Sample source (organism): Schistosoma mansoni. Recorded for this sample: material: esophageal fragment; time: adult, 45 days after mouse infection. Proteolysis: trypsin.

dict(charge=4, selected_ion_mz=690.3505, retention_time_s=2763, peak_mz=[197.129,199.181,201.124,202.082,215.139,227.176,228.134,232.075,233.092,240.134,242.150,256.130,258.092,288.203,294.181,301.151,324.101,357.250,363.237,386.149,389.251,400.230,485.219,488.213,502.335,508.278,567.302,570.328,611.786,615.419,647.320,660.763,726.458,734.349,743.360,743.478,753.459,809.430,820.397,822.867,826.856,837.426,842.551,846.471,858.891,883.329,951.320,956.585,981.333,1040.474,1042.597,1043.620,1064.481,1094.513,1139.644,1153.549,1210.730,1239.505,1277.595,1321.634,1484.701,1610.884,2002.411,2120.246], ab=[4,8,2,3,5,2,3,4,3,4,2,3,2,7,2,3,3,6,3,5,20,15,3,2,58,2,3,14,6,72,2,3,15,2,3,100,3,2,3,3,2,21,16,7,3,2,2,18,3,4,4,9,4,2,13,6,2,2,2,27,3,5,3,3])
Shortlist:
1. KETINNHPC(+57.02)QVYC(+57.02)ASNVQIITLR, probability 99%
Mods: carbamidomethylation on C9 and carbamidomethylation on C13 | Molecular formula: C117H192N36O37S2 | Matched intensity: 77% | Bond coverage: 14 of 22 | Species: Schistosoma mansoni | Order not fixed by the main ion series: K1-H7, P8-C9, L22-R23
Peaks accounted for: 197.129 = TI-H2O internal, 199.181 = II-CO internal, 202.082 = SN internal, 215.139 = TI internal, 227.176 = II internal, 228.134 = IN internal, 232.075 = C(+57.02)A internal, 240.134 = b2-H2O+, 242.150 = QI internal, 258.092 = PC(+57.02) internal, 288.203 = y2+, 301.151 = SNV internal, 324.101 = YC(+57.02) internal, 363.237 = y6-H2O++, 386.149 = PC(+57.02)Q internal, 389.251 = y3+, 485.219 = PC(+57.02)QV internal, 502.335 = y4+, 611.786 = b10++, 615.419 = y5+, 726.458 = y6-NH3+, 743.478 = y6+, 809.430 = a7+, 820.397 = b7-NH3+, 822.867 = b13++, 837.426 = b7+, 842.551 = y7+, 956.585 = y8+, 1043.620 = y9+, 1094.513 = b9+, 1321.634 = b11+, 1484.701 = b12+